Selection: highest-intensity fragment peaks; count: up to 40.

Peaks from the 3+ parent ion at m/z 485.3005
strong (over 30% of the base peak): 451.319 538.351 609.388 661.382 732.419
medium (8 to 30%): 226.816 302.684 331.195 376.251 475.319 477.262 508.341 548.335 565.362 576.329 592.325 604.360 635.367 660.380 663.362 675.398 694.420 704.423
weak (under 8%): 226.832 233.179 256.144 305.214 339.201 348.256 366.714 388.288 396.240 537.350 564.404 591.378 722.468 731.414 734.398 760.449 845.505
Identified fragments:
- 451.319: y1
- 538.351: y2
- 609.388: y3
- 722.468: y4
- 376.251: b1
- 475.319: b2
- 604.360: b3
- 661.382: b4
- 732.419: b5
- 845.505: b6
- 591.378: y3-18
- 348.256: a1
- 704.423: a5
- 305.214: cleaved tag
Rank 1: [TMTpro]-AVEGALASK[TMTpro] (99%)
PTMs: a TMTpro tag on the N-terminus and a TMTpro tag on K9 | Monoisotopic mass: 1452.8797 Da | Precursor error: -0.0 ppm | Share of listed intensity explained: 65%

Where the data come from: Protease for the digest: trypsin. Instrument used: Orbitrap Fusion Lumos.